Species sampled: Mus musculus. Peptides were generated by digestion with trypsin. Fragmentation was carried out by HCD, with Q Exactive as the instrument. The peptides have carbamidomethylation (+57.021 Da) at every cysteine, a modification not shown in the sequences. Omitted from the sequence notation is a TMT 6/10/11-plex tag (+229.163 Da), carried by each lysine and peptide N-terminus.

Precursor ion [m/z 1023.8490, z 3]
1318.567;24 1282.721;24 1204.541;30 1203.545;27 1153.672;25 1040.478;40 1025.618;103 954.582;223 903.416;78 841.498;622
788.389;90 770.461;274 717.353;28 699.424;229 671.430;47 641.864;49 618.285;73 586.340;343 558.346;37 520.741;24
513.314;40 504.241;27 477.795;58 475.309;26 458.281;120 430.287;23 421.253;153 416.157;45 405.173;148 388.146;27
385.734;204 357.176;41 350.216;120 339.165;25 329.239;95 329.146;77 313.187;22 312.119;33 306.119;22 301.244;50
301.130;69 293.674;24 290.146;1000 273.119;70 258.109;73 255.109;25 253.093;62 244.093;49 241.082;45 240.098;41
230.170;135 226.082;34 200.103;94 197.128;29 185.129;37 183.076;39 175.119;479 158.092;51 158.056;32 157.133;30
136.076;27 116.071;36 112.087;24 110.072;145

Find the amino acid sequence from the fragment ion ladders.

Precursor m/z 1023.8490 at 3+ works out to 3068.525 Da neutral mass.

From a start of water plus a proton (19.018), the y ions read from the C-terminal end:
y1 175.119: +156.101 = R
y2 290.146: +115.027 = D
y3 405.173: +115.027 = a mass that would fit D
y4 504.241: +99.068 = V
y5 618.285: +114.044 = N
y6 717.353: +99.068 = V
y7 788.389: +71.036 = A
y8 903.416: +115.027 = D
y9 1040.478: +137.062 = H
y10 1203.545: +163.067 = Y
y11 1318.567: +115.022 = D
Whole peptide (MH+) minus the last y ion: 1750.97 = residues not identified by this step

b-ion ladder, read starting at the N-terminus, from a single proton (1.007):
b1 329.239: +328.232 = V with the terminal +229.16
b2 458.281: +129.042 = E
b3 586.340: +128.059 = Q
b4 699.424: +113.084 = L/I
b5 770.461: +71.037 = A
b6 841.498: +71.037 = A
b7 954.582: +113.084 = L/I
b8 1025.618: +71.036 = A
b9 1153.672: +128.054 = Q
b10 1282.721: +129.049 = E

Across the two ladders, b 1282.721 to the complement of y 1318.567: 469.25 = residues not identified by this step

Partial sequence: VEQLAALAQE(469.25 Da)DYHDAVNV(115.027 Da)DR. Mass does not tell L from I, so L stands for either.

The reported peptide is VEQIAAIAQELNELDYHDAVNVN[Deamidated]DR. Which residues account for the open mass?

469.25 = LNEL (calculated 469.254)
115.027 = N[Deamidated] (calculated 115.027)
Whole peptide: calculated 3068.525 Da, measured 3068.525.

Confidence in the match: 0.99
Annotated peaks: y_1 at 175.12, y_2 at 290.15, y_3 at 405.17, y_4 at 504.24, y_5 at 618.29, y_6 at 717.35, y_7 at 788.39, y_8 at 903.42, y_9 at 1040.48, y_9++ at 520.74, y_10 at 1203.55, y_11 at 1318.57, b_1 at 329.24, b_2 at 458.28, b_3 at 586.34, b_4 at 699.42, b_5 at 770.46, b_6 at 841.50, b_7 at 954.58, b_8 at 1025.62, b_9 at 1153.67, b_10 at 1282.72, y_1-NH3 at 158.09, y_2-NH3 at 273.12, y_3-NH3 at 388.15, y_5-NH3++ at 301.13, a_1 at 301.24, a_2 at 430.29, a_3 at 558.35, a_4 at 671.43, int. IA-CO at 157.13, int. IA at 185.13, int. AQ at 200.10, int. NE-H2O at 226.08, int. EQ-H2O at 240.10, int. NE at 244.09, int. HD at 253.09, int. EQ at 258.11, int. QIA at 313.19, int. AQE at 329.15, int. ELN-H2O at 339.17, int. ELN at 357.18, int. DYH at 416.16, immonium H at 110.07, immonium R-NH3 at 112.09, immonium Y at 136.08, cleaved tag at 230.17, y_10 13C at 1204.54